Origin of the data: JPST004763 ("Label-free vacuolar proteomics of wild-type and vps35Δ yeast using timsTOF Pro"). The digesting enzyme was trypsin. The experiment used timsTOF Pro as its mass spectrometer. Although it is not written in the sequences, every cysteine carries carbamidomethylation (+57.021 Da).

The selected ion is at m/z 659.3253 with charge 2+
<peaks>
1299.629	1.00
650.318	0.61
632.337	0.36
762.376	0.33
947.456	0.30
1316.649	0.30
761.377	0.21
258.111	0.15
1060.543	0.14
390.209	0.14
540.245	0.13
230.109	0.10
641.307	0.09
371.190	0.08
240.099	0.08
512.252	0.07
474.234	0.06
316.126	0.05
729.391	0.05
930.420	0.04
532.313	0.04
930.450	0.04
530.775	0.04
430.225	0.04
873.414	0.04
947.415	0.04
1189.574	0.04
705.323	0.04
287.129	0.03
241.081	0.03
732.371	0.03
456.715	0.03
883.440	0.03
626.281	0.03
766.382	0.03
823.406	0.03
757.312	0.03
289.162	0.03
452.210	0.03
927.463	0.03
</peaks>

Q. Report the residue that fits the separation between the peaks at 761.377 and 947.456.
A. The gap amounts to 186.079; the matching residue is tryptophan (W) at residue mass 186.079.

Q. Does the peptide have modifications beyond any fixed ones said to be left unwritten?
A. No.

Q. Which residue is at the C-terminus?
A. R (arginine).

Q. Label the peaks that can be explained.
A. 289.162 [y2]; 390.209 [y3]; 632.337 [y5]; 761.377 [y6]; 947.456 [y7]; 474.234 [y7++]; 1060.543 [y8]; 530.775 [y8++]; 1189.574 [y9]; 258.111 [b2]; 371.190 [b3]; 930.420 [y7-NH3]; 240.099 [b2-H2O]; 241.081 [b2-NH3]; 540.245 [b4-NH3]; 230.109 [a2]; 650.318 [precursor-H2O++]; 316.126 [WE internal]

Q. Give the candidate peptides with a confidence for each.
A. QEIWEEITNR
Confidence: almost certain

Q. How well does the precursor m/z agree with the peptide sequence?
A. Calc. m/z 659.3253, error 0.0 ppm.

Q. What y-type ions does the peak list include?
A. y2, y3, y5, y6, y7, y8 and y9.